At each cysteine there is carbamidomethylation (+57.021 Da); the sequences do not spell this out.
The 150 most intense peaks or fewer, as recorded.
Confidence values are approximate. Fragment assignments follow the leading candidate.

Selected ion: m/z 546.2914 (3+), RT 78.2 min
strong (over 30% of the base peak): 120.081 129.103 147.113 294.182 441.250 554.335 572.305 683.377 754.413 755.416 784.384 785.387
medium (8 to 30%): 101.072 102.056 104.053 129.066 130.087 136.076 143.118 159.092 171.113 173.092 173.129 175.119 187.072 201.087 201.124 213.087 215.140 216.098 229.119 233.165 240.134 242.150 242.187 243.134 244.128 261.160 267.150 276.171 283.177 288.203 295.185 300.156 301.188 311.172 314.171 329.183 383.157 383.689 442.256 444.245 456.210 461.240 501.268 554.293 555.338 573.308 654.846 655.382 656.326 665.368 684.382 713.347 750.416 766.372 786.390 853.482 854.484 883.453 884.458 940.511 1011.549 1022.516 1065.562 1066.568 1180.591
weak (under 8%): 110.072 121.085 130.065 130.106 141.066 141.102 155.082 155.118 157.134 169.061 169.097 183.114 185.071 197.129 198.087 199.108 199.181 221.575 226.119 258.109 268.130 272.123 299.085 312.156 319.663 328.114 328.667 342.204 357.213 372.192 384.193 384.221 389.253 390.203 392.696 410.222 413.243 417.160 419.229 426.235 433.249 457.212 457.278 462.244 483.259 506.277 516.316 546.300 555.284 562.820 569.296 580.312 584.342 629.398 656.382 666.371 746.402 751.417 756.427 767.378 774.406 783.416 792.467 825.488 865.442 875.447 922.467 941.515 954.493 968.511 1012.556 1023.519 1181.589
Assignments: 784.384 = b8, 754.413 = y6, 129.103 = y1-H2O, 294.182 = y2, 120.081 = imm. F, 683.377 = y5, 572.305 = b6, 441.250 = y3, 554.335 = y4, 755.416 = y6 M+1, 785.387 = b8 M+1, 147.113 = y1, 201.087 = int. AE, 314.171 = int. AEL, 129.066 = b2, 883.453 = b9, 456.210 = int. KDPD, 1065.562 = y9, 201.124 = int. SL, 684.382 = y5 M+1, 130.087 = y1-NH3, 766.372 = b8-H2O, 101.072 = a2, 143.118 = int. VA-CO, 555.338 = y4 M+1, 173.129 = int. SL-CO, 853.482 = y7, 173.092 = int. AE-CO, 171.113 = int. VA, 216.098 = b3, 554.293 = b6-H2O, 383.689 = b8-H2O²⁺, 301.188 = a4, 243.134 = int. EL, 102.056 = imm. E, 444.245 = int. SLKD, 213.087 = int. DP, 1066.568 = y9 M+1, 311.172 = b4-H2O, 573.308 = b6 M+1, 1180.591 = y10, 442.256 = y3 M+1, 261.160 = int. LF, 461.240 = int. AELF, 276.171 = y2-H2O, 884.458 = b9 M+1, 329.183 = b4, 665.368 = y5-H2O, 295.185 = y2 M+1, 854.484 = y7 M+1, 300.156 = int. VAE, 654.846 = y11²⁺, 242.187 = int. LK, 233.165 = int. LF-CO, 244.128 = int. KD, 786.390 = b8 M+2, 215.140 = int. EL-CO, 390.203 = int. ELF, 357.213 = int. LKD, 457.278 = b5, 328.114 = int. DPD, 121.085 = imm. F M+1, 767.378 = b8-H2O M+1, 555.284 = b6-NH3, 392.696 = b8²⁺, 1181.589 = y10 M+1, 183.114 = int. SL-H2O, 372.192 = int. ELF-H2O, 783.416 = y14²⁺, 666.371 = y5-H2O M+1, 130.106 = y1-H2O M+1, 198.087 = b3-H2O, 968.511 = y8, 384.193 = b8-H2O²⁺ M+1, 462.244 = int. AELF M+1, 413.243 = int. VAEL, 312.156 = int. PDV, 954.493 = b10, 457.212 = int. KDPD M+1, 865.442 = b9-H2O, 774.406 = y14-H2O²⁺
Assignment: AGSLKDPDVAELFFK [99%]
Modified residues: none
Chemical formula: C76H117N17O23
Calculated mass: 1635.8508 Da
Error: +0.9 ppm
Explained intensity: 74%
Cleavages seen: 14 of 14
Protein: Serine/threonine-protein kinase TAO2 (TAOK2, Q9UL54)
Protein positions: 7-21
Neutral mass: 1635.852 Da
Order taken from the database: none

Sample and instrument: Biological source: Homo sapiens. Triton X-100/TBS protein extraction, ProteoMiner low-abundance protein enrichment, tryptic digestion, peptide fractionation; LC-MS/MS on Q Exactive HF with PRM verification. Sample conditions: material: kidney tissue; method: LC-MS/MS, Q Exactive HF. Peptides were generated by digestion with trypsin. Frag. method: HCD.